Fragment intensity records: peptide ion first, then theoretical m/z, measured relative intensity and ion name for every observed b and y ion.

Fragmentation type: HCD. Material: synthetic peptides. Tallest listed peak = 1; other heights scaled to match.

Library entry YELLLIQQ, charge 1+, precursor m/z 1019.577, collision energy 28
147.0764 : 0.03 y(1)
275.1350 : 0.27 y(2)
293.1132 : 0.26 b(2)
388.2191 : 0.17 y(3)
406.1973 : 0.88 b(3)
501.3031 : 0.07 y(4)
519.2813 : 1.00 b(4)
632.3654 : 0.99 b(5)
745.4495 : 0.29 b(6)

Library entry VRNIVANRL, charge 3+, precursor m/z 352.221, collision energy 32
132.1019 : 0.02 y(1)
256.1768 : 0.13 b(2)
288.2030 : 0.02 y(2)
343.2214 : 0.02 y(6)^2
370.2197 : 0.73 b(3)
402.2459 : 0.12 y(3)
473.2831 : 1.00 y(4)
483.3038 : 0.46 b(4)
572.3515 : 0.14 y(5)
582.3722 : 0.02 b(5)

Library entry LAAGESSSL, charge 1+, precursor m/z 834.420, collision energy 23
185.1284 : 0.03 b(2)
219.1339 : 0.03 y(2)
256.1656 : 0.04 b(3)
306.1660 : 0.03 y(3)
313.1870 : 0.05 b(4)
393.1980 : 0.10 y(4)
442.2296 : 0.66 b(5)
522.2406 : 0.11 y(5)
529.2617 : 0.45 b(6)
579.2620 : 0.37 y(6)
616.2937 : 0.48 b(7)
650.2991 : 1.00 y(7)
703.3257 : 0.53 b(8)
721.3363 : 0.13 y(8)

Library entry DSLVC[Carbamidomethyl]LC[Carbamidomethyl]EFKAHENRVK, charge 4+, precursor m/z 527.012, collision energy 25
147.1128 : 0.01 y(1)
203.0663 : 0.13 b(2)
316.1503 : 0.06 b(3)
415.2187 : 0.04 b(4)
427.2356 : 0.01 y(7)^2
473.2383 : 0.02 y(11)^3
510.9330 : 0.07 y(12)^3
564.2766 : 0.84 y(13)^3
564.8173 : 0.02 y(9)^2
597.2994 : 1.00 y(14)^3
629.3386 : 0.05 y(10)^2
634.9941 : 0.46 y(15)^3
664.0048 : 0.02 y(16)^3
709.3539 : 0.11 y(11)^2
765.8959 : 0.09 y(12)^2
845.9113 : 0.11 y(13)^2

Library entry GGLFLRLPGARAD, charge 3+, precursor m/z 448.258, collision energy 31
115.0502 : 0.02 b(2)
228.1343 : 0.05 b(3)
293.6508 : 0.05 y(6)^2
428.2434 : 0.08 y(8)^2
456.2767 : 0.03 b(9)^2
484.7854 : 0.46 y(9)^2
489.2416 : 0.06 y(5)
491.7953 : 0.02 b(10)^2
558.3196 : 1.00 y(10)^2
586.2944 : 0.14 y(6)
614.8617 : 0.08 y(11)^2
644.3879 : 0.04 b(6)
699.3784 : 0.03 y(7)

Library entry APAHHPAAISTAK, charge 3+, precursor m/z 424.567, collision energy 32
147.1128 : 0.37 y(1)
169.0972 : 0.43 b(2)
218.1499 : 0.21 y(2)
240.1343 : 0.20 b(3)
257.6297 : 0.03 b(5)^2
306.1561 : 0.73 b(6)^2
319.1976 : 0.13 y(3)
341.6746 : 0.36 b(7)^2
377.1932 : 0.26 b(4)
379.7240 : 0.66 y(8)^2
406.2296 : 0.42 y(4)
433.7352 : 0.09 b(9)^2
448.2534 : 0.28 y(9)^2
477.2512 : 0.03 b(10)^2
514.2521 : 0.23 b(5)
516.7829 : 0.19 y(10)^2
519.3137 : 0.18 y(5)
552.3015 : 0.23 y(11)^2
590.3508 : 0.55 y(6)
600.8278 : 0.14 y(12)^2
611.3049 : 0.03 b(6)
661.3879 : 0.45 y(7)
682.3420 : 0.15 b(7)
753.3791 : 0.05 b(8)
758.4407 : 1.00 y(8)
895.4996 : 0.23 y(9)

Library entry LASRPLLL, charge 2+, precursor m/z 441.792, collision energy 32
132.1019 : 0.29 y(1)
185.1284 : 0.15 b(2)
214.6344 : 0.01 b(4)^2
245.1860 : 0.13 y(2)
263.1608 : 0.06 b(5)^2
319.7029 : 0.03 b(6)^2
428.2616 : 0.17 b(4)
455.3228 : 0.06 y(4)
525.3143 : 0.09 b(5)
638.3984 : 0.84 b(6)
698.4559 : 1.00 y(6)
751.4825 : 0.38 b(7)
769.4930 : 0.91 y(7)